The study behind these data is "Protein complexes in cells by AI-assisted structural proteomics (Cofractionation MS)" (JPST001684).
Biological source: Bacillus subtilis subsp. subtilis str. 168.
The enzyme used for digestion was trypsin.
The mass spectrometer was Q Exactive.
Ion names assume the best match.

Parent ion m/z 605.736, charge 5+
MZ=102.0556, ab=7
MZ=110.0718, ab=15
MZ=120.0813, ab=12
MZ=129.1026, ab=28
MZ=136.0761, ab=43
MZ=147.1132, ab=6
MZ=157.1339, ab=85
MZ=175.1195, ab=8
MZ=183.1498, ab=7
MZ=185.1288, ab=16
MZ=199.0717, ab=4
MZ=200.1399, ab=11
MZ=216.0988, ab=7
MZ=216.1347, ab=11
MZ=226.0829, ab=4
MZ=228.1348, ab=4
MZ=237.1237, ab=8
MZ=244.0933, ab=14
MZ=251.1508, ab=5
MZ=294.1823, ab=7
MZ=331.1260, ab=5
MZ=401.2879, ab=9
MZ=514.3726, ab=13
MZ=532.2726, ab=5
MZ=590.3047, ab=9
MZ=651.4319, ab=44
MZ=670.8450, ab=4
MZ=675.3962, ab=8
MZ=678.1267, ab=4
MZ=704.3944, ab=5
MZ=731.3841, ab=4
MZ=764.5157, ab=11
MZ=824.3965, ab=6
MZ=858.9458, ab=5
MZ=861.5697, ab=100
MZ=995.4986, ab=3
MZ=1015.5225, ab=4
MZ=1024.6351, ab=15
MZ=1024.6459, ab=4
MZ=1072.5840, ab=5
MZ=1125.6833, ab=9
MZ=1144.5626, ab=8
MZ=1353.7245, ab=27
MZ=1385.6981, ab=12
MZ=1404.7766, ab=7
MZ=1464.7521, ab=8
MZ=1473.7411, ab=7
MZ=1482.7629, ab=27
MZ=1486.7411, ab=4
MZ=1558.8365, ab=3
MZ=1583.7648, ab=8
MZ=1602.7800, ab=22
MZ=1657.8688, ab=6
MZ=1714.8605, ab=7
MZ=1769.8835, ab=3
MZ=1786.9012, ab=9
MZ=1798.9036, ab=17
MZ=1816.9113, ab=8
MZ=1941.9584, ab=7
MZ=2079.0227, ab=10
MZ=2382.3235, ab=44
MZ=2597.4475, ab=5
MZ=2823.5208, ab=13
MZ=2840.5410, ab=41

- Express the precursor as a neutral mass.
  In daltons, 3023.644, from (m/z − 1.00728) × 5.

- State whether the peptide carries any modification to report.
  No modifications to list.

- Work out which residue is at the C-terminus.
  R = arginine.

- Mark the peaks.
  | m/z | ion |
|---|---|
| 175.1195 | y1 |
| 401.2879 | y3 |
| 514.3726 | y4 |
| 651.4319 | y5 |
| 764.5157 | y6 |
| 861.5697 | y7 |
| 1024.6351 | y8 |
| 1125.6833 | y9 |
| 2382.3235 | y20 |
| 2597.4475 | y22 |
| 2840.5410 | y24 |
| 185.1288 | b2 |
| 1657.8688 | b15 |
| 1786.9012 | b16 |
| 675.3962 | y11-H2O++ |
| 2823.5208 | y24-NH3 |
| 1769.8835 | b16-NH3 |
| 157.1339 | a2 |
| 200.1399 | int IN-CO |
| 216.0988 | int NE-CO |
| 216.1347 | int SK |
| 226.0829 | int NE-H2O |
| 228.1348 | int IN |
| 244.0933 | int NE |
| 251.1508 | int LH |
| 331.1260 | int NES |
| 102.0556 | immonium E |
| 110.0718 | immonium H |
| 120.0813 | immonium F |
| 136.0761 | immonium Y |

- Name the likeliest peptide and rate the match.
  1. AINESKPSFIRVEADELTYPLHIIIR, probability 99%

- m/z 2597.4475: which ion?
  At m/z 2597.4475 the ion is y22, which denotes the last 22 residues (SKPSFIRVEADELTYPLHIIIR), charge 1+.

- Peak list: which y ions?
  y1, y3, y4, y5, y6, y7, y8, y9, y20, y22 and y24.

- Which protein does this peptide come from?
  Carboxypeptidase 1 (ypwA, P50848), residues 338 to 363.

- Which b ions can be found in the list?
  b2, b15 and b16.